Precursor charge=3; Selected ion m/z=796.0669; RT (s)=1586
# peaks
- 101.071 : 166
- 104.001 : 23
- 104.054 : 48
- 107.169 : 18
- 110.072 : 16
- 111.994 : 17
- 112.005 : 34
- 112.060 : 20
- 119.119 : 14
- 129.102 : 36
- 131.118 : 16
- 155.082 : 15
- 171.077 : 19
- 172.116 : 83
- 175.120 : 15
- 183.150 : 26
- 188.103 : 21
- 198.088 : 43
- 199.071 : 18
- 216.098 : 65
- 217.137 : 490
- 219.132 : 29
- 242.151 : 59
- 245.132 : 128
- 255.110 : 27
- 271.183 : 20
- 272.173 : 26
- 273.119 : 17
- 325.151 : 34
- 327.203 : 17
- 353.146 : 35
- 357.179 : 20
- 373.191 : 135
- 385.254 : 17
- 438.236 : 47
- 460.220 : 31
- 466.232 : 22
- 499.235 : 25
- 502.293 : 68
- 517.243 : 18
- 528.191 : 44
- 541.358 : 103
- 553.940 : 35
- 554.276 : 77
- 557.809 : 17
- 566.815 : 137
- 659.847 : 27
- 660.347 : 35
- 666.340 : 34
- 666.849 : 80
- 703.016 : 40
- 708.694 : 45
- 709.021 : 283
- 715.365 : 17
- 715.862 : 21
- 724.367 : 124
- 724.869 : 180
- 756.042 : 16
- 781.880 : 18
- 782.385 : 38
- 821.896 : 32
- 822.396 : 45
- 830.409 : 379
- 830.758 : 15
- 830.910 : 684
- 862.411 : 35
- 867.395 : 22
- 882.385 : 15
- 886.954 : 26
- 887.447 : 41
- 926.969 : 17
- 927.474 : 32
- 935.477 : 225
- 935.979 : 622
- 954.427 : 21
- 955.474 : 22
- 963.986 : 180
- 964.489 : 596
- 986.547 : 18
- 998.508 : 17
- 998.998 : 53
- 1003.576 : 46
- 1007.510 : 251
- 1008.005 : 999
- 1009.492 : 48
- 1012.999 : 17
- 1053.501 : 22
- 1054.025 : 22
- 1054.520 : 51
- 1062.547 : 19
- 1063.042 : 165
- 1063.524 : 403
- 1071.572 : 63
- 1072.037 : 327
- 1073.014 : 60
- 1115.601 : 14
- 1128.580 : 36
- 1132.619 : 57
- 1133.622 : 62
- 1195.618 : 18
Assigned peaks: 175.120 y1 +R, 272.173 y2 +P, 385.254 y3 +L, 541.358 y4 +R, 271.183 y4++, 1003.576 y8, 502.293 y8++, 1132.619 y9 +E, 566.815 y9++, 659.847 y11++ +AD, 724.367 y12++ +E, 781.880 y13++ +D, 830.409 y14++ +P, 886.954 y15++ +L, 935.477 y16++ +P, 963.986 y17++ +G, 1007.510 y18++ +S, 245.132 b2 +MI, 373.191 b3 +Q, 460.220 b4 +S, 517.243 b5 +G, 986.547 y8-NH3, 1115.601 y9-NH3, 557.809 y9-H2O++, 715.365 y12-H2O++, 715.862 y12-NH3++, 821.896 y14-NH3++, 926.969 y16-NH3++, 955.474 y17-NH3++, 998.508 y18-H2O++, 998.998 y18-NH3++, 499.235 b5-H2O, 217.137 a2, 255.110 int(QSG-H2O), 273.119 int(QSG), 528.191 int(PDEAD), 101.071 Imm-Q, 104.054 Imm-M, 110.072 Imm-H, 660.347 y11++ iso1, 724.869 y12++ iso1, 822.396 y14-NH3++ iso1, 830.910 y14++ iso1, 927.474 y16-NH3++ iso1, 1133.622 y9 iso1
Possible peptides:
1) MIQSGPLPDEADEPHLDRLPR (confident, 99%)
Monoisotopic mass: 2385.1747 Da | Precursor error: +1.7 ppm | Intensity explained: 45% | Protein: AMP nucleosidase (Amuc_1504, B2UL52) | Protein positions: 298-318

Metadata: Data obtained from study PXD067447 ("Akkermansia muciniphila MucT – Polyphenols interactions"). The sample was sourced from Akkermansia muciniphila ATCC BAA-835. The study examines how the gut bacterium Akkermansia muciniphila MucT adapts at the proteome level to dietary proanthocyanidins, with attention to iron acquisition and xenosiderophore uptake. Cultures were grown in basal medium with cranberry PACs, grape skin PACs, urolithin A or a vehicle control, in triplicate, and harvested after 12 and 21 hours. Sample conditions: strain: MucT (ATCC BAA-835); material: cells; medium: basal medium; treatment: vehicle control; time: 12 h. Proteins were subjected to digestion with trypsin. These are HCD spectra acquired on Orbitrap Exploris 480.